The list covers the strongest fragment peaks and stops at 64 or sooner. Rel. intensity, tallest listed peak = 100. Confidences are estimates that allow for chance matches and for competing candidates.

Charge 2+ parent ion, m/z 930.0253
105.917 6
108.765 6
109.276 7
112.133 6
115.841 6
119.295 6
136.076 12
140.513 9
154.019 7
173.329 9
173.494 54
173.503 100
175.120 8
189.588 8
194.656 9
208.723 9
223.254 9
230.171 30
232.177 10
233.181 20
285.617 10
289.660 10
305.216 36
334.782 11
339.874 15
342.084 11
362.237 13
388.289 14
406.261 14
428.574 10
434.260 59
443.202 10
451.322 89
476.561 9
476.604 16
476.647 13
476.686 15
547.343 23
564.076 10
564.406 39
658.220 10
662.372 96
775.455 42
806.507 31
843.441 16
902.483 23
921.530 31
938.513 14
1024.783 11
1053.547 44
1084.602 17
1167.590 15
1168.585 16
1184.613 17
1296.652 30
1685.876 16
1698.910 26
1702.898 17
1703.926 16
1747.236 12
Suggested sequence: [TMTpro]-ELDLYDNQIK[TMTpro], probability 99%
Modified residues: a TMTpro tag on the N-terminus and a TMTpro tag on K10
Monoisotopic mass: 1858.0333 Da
Precursor mass error: +1.5 ppm
Share of listed intensity explained: 46%
Cleavages seen: 9 of 9
Neutral mass: 1858.036 Da
Assigned peaks: {"y1+": 451.32, "y2+": 564.41, "y4+": 806.51, "y5+": 921.53, "y6+": 1084.60, "b1+": 434.26, "b2+": 547.34, "b3+": 662.37, "b4+": 775.46, "b5+": 938.51, "b6+": 1053.55, "b7+": 1167.59, "a1+": 406.26, "imm(Y)": 136.08, "intact tag": 305.22, "b7+ isotope": 1168.59}

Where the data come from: Taxon: Mus musculus. The proteins had been digested by trypsin. Instrument: Orbitrap Fusion; fragmentation: HCD.